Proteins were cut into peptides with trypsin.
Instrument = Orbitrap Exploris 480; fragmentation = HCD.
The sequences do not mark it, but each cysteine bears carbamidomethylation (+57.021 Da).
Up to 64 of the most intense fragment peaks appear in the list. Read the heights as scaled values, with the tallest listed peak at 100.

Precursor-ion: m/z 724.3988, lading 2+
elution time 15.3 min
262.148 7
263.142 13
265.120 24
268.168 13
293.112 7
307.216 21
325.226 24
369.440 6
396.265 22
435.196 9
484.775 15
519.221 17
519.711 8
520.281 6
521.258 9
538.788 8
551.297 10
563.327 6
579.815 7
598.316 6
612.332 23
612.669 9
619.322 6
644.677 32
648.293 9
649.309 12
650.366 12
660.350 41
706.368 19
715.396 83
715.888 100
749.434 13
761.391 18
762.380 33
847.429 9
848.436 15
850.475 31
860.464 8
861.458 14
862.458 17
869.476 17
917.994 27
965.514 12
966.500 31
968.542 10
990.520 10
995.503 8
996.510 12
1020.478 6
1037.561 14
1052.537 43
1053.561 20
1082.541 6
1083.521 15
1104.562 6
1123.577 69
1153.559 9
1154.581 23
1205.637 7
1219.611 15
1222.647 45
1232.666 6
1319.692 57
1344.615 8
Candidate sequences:
1. KPVASDTVVVNYR (prob. 0.99)
Mods: none | Calculated monoisotopic mass: 1446.7831 Da | Error: -0.0 ppm | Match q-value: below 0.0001 | Neutral mass: 1446.783 Da | Order not fixed by the main ion series: V10-R13
Assignments:
268.168: int. PVA
307.216: b3-18
325.226: b3
396.265: b4
435.196: y3-17
551.297: y4
598.316: b6
650.366: y5
660.350: y12^2
715.396: parent-18^2
715.888: parent-17^2
749.434: y6
850.475: y7
965.514: y8
1052.537: y9
1123.577: y10
1205.637: y11-17
1222.647: y11
1319.692: y12